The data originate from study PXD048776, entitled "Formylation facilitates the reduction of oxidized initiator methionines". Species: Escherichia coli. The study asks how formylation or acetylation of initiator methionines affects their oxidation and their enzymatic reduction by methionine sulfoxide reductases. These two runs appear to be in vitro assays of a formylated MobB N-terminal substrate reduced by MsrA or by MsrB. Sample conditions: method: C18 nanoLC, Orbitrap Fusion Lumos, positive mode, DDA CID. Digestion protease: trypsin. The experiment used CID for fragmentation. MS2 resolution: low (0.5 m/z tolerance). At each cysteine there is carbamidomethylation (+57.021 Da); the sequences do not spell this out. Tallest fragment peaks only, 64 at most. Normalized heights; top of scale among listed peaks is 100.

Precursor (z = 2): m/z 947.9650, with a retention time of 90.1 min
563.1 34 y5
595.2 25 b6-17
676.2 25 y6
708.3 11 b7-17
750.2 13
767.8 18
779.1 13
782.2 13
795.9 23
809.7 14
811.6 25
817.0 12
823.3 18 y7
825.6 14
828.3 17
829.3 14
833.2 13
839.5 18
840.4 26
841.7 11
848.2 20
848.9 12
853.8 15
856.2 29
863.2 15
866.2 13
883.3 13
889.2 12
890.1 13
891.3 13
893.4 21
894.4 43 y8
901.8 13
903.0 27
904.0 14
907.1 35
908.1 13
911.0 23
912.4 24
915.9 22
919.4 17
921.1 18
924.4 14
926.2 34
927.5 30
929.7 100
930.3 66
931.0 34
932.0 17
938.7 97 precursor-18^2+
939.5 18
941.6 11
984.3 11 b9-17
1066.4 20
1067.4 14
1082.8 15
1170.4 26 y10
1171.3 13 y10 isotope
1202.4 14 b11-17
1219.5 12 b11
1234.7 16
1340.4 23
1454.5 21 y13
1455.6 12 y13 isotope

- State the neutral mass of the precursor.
  A neutral mass of 1893.915 Da follows from (m/z − 1.00728) × 2.

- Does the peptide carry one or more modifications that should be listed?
  Yes. On the peptide: oxidation on M9.

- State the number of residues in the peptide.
  Residue count: 17.

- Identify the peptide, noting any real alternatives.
  QAQINGLEM[Oxidation]AFLSAEEK
Estimated confidence: almost certain, 99%
Other possibilities: none found

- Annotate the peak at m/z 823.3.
  m/z 823.3 represents y7, namely the last 7 residues (FLSAEEK), charge 1+.

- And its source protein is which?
  Adenosine deaminase (add, P22333), residues 307 to 323.

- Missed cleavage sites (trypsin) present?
  The peptide contains none.

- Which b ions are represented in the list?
  b11.